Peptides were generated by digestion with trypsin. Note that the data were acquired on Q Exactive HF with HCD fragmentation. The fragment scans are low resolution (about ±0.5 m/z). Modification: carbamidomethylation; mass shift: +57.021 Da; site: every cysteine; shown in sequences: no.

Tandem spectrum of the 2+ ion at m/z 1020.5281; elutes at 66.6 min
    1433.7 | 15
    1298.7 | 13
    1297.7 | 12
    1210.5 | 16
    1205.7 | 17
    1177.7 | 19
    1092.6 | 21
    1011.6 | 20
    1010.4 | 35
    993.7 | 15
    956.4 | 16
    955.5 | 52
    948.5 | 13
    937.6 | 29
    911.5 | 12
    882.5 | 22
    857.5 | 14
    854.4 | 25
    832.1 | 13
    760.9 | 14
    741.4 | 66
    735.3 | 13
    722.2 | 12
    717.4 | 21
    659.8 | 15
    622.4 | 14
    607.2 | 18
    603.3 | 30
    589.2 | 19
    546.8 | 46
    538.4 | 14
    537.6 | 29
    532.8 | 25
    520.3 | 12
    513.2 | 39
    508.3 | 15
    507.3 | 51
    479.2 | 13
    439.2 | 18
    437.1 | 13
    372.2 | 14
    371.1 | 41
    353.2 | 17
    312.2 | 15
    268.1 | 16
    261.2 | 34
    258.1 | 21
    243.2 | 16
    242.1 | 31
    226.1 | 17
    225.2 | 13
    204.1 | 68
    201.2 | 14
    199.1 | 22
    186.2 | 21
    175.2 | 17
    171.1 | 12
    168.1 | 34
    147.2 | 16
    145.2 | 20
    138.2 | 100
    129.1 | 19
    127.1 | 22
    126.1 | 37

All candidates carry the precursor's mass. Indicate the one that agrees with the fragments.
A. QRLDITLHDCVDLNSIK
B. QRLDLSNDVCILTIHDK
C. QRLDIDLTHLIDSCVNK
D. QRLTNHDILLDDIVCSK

C

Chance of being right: 0.95
Fragment assignments:
  147.2 y1
  261.2 y2
  520.3 y4
  607.2 y5
  722.2 y6
  948.5 y8
  513.2 b4
  741.4 b6
  854.4 b7
  955.5 b8
  1092.6 b9
  546.8 b9++
  1205.7 b10
  603.3 b10++
  1433.7 b12
  717.4 b12++
  760.9 b13++
  129.1 y1-H2O
  589.2 y5-H2O
  268.1 b2-NH3
  937.6 b8-H2O
  1177.7 a10
  956.4 b8 isotope